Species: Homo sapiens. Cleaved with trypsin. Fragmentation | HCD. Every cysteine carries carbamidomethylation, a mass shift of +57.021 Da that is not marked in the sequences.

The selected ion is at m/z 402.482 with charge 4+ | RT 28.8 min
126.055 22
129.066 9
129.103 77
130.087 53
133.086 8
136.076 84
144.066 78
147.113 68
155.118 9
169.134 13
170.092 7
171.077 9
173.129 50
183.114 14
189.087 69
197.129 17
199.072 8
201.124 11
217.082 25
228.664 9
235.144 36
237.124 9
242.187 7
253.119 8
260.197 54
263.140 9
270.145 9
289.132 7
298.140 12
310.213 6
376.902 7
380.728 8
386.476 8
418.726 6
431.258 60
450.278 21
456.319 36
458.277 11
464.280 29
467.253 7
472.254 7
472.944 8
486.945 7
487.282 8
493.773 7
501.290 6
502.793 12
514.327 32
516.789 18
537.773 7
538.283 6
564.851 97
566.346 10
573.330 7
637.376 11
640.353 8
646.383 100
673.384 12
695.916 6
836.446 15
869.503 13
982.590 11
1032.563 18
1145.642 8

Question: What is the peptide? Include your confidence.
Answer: DTVYTKGRVMPVLK, confident, 99%

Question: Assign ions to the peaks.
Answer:
646.383 y11^2+
564.851 y10^2+
136.076 immonium Y
129.103 y1-18
189.087 a2
147.113 y1
431.258 y11^3+
260.197 y2
130.087 y1-17
173.129 int TV-28
235.144 int VY-28
456.319 y4
514.327 y9^2+
464.280 y12^3+
217.082 b2
450.278 y8^2+
197.129 int PV
183.114 int TV-18
169.134 int PV-28
298.140 b3-18
637.376 y11-18^2+
201.124 int TV
263.140 int VY
228.664 y4^2+
199.072 b2-18
242.187 y2-18
376.902 y10^3+
310.213 int PVL
695.916 y12^2+

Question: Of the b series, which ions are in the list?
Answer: b2.

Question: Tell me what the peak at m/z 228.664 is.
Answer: Ion y4^2+ is the peak at m/z 228.664: the last 4 residues (PVLK), charge 2+.